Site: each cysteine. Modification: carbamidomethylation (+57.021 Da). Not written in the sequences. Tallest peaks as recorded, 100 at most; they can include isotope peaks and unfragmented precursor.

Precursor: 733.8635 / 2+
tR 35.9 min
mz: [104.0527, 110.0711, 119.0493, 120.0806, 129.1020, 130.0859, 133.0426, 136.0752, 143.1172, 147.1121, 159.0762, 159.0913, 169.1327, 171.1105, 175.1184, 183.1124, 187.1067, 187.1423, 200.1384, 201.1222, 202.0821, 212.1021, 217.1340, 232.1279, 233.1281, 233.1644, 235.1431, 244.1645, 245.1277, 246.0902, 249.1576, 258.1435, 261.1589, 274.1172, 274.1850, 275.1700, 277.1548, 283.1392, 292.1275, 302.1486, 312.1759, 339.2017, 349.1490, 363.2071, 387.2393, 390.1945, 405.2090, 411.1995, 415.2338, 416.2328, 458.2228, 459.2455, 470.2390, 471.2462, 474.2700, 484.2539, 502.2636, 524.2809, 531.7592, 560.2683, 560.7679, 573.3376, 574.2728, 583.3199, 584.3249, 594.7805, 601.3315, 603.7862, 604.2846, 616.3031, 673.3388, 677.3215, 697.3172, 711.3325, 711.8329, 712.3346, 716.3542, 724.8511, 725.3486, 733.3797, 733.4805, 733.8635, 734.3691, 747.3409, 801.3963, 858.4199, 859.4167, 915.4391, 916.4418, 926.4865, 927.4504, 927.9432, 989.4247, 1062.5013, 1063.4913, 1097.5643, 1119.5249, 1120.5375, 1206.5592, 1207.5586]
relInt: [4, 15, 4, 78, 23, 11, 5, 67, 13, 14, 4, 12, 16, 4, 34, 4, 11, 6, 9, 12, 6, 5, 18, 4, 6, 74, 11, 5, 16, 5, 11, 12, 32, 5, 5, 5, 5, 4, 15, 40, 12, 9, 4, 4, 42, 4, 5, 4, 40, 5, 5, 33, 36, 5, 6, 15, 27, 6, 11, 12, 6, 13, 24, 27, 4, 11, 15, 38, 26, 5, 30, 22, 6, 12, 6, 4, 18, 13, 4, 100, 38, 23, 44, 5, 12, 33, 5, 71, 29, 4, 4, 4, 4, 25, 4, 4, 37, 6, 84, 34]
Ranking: {"LFSGFGGQVDFHR": "99%"}
Modified residues: none
Elemental formula: C68H95N19O18
Error: +1.5 ppm
Backbone bonds with an ion: 12 of 12
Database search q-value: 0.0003
Neutral mass: 1465.712 Da
Stretches of unproven order: none
Peak assignments: [(175.1184, "y1"), (312.1759, "y2"), (459.2455, "y3"), (574.2728, "y4"), (673.3388, "y5"), (801.3963, "y6"), (858.4199, "y7"), (915.4391, "y8"), (458.2228, "y8 2+"), (1062.5013, "y9"), (531.7592, "y9 2+"), (1119.5249, "y10"), (560.2683, "y10 2+"), (1206.5592, "y11"), (603.7862, "y11 2+"), (677.3215, "y12 2+"), (261.1589, "b2"), (405.2090, "b4"), (594.7805, "y11-H2O 2+"), (233.1644, "a2"), (724.8511, "precursor-H2O 2+"), (733.8635, "precursor 2+"), (274.1172, "int FSG-H2O"), (292.1275, "int FSG"), (349.1490, "int SGFG"), (110.0711, "immonium H"), (120.0806, "immonium F"), (560.7679, "y10 2+ M+1"), (604.2846, "y11 2+ M+1"), (725.3486, "precursor-H2O 2+ M+1"), (859.4167, "y7 M+1"), (916.4418, "y8 M+1"), (1120.5375, "y10 M+1"), (1207.5586, "y11 M+1")]

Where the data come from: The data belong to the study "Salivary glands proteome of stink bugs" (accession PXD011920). Proteolytic enzyme: trypsin. Mass spectrometer: Q Exactive Plus.